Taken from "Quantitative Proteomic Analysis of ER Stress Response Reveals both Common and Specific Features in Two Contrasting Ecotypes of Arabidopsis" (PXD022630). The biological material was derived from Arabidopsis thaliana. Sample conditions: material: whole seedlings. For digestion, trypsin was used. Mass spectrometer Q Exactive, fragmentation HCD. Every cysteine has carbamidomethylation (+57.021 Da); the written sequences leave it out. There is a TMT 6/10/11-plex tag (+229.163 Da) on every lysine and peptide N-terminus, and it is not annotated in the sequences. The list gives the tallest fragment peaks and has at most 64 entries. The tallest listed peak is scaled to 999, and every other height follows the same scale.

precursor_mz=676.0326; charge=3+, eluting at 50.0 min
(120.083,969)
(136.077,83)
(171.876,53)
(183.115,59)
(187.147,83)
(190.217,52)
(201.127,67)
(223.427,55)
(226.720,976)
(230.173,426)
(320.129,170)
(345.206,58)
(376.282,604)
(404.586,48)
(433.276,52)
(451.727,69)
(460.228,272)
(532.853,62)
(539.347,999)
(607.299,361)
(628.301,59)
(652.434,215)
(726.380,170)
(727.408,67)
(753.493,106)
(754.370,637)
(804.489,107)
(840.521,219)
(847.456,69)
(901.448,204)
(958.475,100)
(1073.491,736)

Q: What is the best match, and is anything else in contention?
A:
1. DDFFFGDISTLYK | 99%

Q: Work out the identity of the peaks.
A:
120.08: immonium F
136.08: immonium Y
183.12: internal-IS-H2O
201.13: internal-IS
230.17: cleaved tag
320.13: internal-FGD
345.21: b1
376.28: y1
460.23: b2
539.35: y2
607.30: b3
652.43: y3
726.38: a4
753.49: y4
754.37: b4
840.52: y5
901.45: b5
958.48: b6
1073.49: b7

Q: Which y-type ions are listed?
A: y1, y2, y3, y4 and y5.

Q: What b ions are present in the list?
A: b1, b2, b3, b4, b5, b6 and b7.